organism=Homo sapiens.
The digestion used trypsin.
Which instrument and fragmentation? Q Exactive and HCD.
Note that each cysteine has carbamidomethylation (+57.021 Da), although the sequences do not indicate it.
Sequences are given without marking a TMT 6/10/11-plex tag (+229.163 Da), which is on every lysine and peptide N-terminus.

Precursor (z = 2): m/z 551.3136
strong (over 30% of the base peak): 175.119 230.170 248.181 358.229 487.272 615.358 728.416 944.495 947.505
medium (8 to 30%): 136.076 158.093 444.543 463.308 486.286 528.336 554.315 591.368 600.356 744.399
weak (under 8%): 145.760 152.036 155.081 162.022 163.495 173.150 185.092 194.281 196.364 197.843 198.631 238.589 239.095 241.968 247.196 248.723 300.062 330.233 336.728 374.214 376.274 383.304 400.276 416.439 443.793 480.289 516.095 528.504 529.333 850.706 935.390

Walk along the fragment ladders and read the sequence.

Precursor at m/z 551.3136 and 2+, hence neutral mass 1100.613 Da.

Reading from the C-terminal end, the y series starts at water plus a proton (19.018):
y1 175.119: +156.101 = R
y3 374.214: +199.095 = a gap consistent with A + Q
y5 615.358: +241.144 = a gap consistent with L/I + Q
y6 744.399: +129.041 = E
Last y ion to whole peptide (MH+): 357.22 = Q with the terminal +229.16

b ions: N-terminus first, starting mass one proton (1.007):
b1 358.229: +357.222 = Q with the terminal +229.16
b2 487.272: +129.043 = E
b3 600.356: +113.084 = L/I
b4 728.416: +128.060 = Q
Subtracting water and the last b ion from MH+: 355.19 = a gap, not read here

So far the sequence reads QELQ[gap 199.095]R, with masses in place of the unread parts. L is written for L/I.

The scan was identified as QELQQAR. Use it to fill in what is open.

The gap of 199.095 is QA, calculated 199.096.
Its calculated mass is 1100.614 Da, and the precursor gives 1100.613.

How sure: 90%
Fragment assignments:
ion	m/z
y1-NH3	158.093
y1	175.119
intact tag	230.170
a1	330.233
b1	358.229
y3	374.214
b2	487.272
b3	600.356
y5	615.358
b4	728.416
y6	744.399